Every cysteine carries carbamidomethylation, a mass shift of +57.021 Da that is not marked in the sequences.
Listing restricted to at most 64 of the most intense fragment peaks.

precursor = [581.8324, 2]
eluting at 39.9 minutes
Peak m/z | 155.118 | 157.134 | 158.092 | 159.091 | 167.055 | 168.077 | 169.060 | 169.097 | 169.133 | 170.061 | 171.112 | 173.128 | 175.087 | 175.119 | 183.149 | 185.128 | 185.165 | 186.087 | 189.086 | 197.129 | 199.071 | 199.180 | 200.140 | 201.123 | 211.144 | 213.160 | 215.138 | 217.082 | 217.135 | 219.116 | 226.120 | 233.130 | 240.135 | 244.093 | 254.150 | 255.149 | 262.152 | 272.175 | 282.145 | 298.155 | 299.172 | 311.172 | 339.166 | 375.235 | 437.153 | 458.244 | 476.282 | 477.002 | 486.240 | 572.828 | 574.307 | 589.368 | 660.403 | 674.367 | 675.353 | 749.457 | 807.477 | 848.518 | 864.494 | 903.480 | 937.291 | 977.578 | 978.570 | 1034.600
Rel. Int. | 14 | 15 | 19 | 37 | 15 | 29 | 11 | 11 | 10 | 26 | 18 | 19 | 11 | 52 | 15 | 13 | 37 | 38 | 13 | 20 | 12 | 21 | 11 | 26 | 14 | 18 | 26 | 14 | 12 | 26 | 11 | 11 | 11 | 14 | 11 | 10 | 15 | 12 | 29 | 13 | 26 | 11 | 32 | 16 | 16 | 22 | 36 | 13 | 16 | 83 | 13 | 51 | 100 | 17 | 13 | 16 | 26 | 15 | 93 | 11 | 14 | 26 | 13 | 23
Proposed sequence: QGLGFALTLSR - 0.99
PTMs: none; Chemical formula: C52H87N15O15; Matched intensity: 60%; Cleavages seen: 10 of 10; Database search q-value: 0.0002; Precursor neutral mass: 1161.650 Da; Order not fixed by the main ion series: none
Peaks accounted for: 175.12 y1; 262.15 y2; 375.24 y3; 476.28 y4; 589.37 y5; 660.40 y6; 807.48 y7; 864.49 y8; 977.58 y9; 1034.60 y10; 186.09 b2; 299.17 b3; 168.08 b2-H2O; 169.06 b2-NH3; 282.15 b3-NH3; 339.17 b4-NH3; 486.24 b5-NH3; 158.09 a2; 572.83 parent-H2O 2+; 157.13 int(AL-CO); 171.11 int(GL); 173.13 int(LS-CO); 185.13 int(AL); 197.13 int(LT-H2O); 201.12 int(LS); 215.14 int(LT)

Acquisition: Organism(s): Nicotiana benthamiana. The study asks how TOR kinase regulates the chloroplast ppGpp synthase RSH3. Proteomic runs in Nicotiana benthamiana leaves test proximity labelling of proteins by TurboID-LST8 against a TurboID-YFP control (with or without co-expressed RSH3-GFP, 30 min or 2 h biotin). They also map phosphosites on immunoprecipitated RSH3 N-terminal region-GFP after TOR inhibition with AZD-8055 or a mock control. Protease for the digest: trypsin. Tandem mass spectra were obtained on Q Exactive by means of HCD fragmentation.